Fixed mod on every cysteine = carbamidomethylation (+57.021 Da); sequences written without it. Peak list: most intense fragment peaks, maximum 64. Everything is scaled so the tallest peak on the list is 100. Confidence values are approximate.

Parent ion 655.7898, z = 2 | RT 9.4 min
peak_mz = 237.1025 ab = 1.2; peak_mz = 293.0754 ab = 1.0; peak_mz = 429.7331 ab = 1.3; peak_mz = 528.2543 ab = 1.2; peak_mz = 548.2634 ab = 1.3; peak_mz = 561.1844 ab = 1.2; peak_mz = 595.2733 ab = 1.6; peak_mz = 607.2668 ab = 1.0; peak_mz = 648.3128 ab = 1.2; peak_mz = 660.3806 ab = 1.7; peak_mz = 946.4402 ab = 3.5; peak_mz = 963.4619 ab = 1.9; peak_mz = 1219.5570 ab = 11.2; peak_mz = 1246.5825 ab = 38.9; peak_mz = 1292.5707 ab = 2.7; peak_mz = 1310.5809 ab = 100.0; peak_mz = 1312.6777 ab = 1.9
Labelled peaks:
y4+ 595.2733
y7+ +PDR 963.4619
y7-NH3+ 946.4402
precursor+ 1310.5809
Leading candidate: M[+15.9949]AEPDREYQR, 60%; anything else, 40%

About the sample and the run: This one is from Brucella abortus. Conditions of this sample: material: cell lysate; extract: Strep-tag affinity pull-down of MpcA (MagStrep XT beads). Digested with trypsin. The data come from timsTOF Pro.